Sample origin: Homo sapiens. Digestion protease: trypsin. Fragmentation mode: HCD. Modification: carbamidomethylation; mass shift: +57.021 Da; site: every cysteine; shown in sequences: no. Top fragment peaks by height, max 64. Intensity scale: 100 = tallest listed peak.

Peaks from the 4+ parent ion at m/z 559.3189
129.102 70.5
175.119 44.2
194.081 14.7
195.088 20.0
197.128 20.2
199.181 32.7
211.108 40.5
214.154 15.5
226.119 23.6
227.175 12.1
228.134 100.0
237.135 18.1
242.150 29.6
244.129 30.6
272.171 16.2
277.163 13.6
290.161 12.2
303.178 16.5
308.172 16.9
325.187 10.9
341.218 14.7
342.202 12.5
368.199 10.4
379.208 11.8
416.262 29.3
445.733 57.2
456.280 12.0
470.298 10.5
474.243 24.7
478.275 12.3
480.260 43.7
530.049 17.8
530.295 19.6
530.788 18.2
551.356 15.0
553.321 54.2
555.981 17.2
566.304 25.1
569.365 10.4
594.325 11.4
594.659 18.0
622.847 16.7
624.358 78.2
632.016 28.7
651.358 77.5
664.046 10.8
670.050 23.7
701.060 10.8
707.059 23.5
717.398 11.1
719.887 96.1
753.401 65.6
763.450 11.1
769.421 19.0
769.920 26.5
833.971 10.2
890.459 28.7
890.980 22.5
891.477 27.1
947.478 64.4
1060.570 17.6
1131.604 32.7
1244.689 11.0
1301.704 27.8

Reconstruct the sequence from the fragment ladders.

The precursor at m/z 559.3189 with charge 4+ has a neutral mass of 2233.246 Da.

We read the y series from the C-terminus, starting from water plus a proton (19.018):
y1 175.119: +156.101 = R
y2 303.178: +128.059 = Q
y3 416.262: +113.084 = L/I
y4 553.321: +137.059 = H
y5 624.358: +71.037 = A
y6 753.401: +129.043 = E
y7 890.459: +137.058 = H
y8 947.478: +57.019 = G
y9 1060.570: +113.092 = L/I
y10 1131.604: +71.034 = A
y11 1244.689: +113.085 = L/I
y12 1301.704: +57.015 = G
Delta (MH+ - last y): 932.55 = residues left unassigned

b ladder, read from the N-terminal end, beginning with a proton (1.007):
b2 228.134: +227.127 = maybe A + R, or L/I + N, or Q + V; order not shown
b3 341.218: +113.084 = L/I

b 341.218 plus y 1301.704 differs from the neutral mass plus two protons by 592.34 = residues left unassigned

That gives [227.127]L[592.34]GLALGHEAHLQR; these steps do not settle the rest. Read L as L or I.

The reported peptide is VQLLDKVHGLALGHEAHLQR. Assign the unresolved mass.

VQ accounts for the 227.127 gap (calc. 227.127).
LDKVH accounts for the 592.34 gap (calc. 592.333).
Peptide mass: 2233.244 Da (calculated).

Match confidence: almost certain
Identified fragments:
ion	m/z
y_1	175.12
int HG	195.09
int LL-CO	199.18
b_2-NH3	211.11
int QL-CO	214.15
int LL	227.18
b_2	228.13
int VH	237.14
int QL	242.15
int DK	244.13
y_4²⁺	277.16
y_2	303.18
int HGL	308.17
b_3	341.22
int LLD	342.20
y_6-H2O²⁺	368.20
int HLQ	379.21
y_3	416.26
y_7²⁺	445.73
int LDKV	456.28
int LLDK	470.30
y_8²⁺	474.24
y_13³⁺	480.26
y_9²⁺	530.79
y_4	553.32
y_15³⁺	555.98
y_10²⁺	566.30
y_16³⁺	594.33
y_16³⁺ 13C	594.66
y_11²⁺	622.85
y_5	624.36
y_17³⁺	632.02
y_12²⁺	651.36
y_13²⁺	719.89
y_6	753.40
y_14²⁺	769.42
y_14²⁺ 13C	769.92
y_7	890.46
y_16²⁺	890.98
y_16²⁺ 13C	891.48
y_8	947.48
y_9	1060.57
y_10	1131.60
y_11	1244.69
y_12	1301.70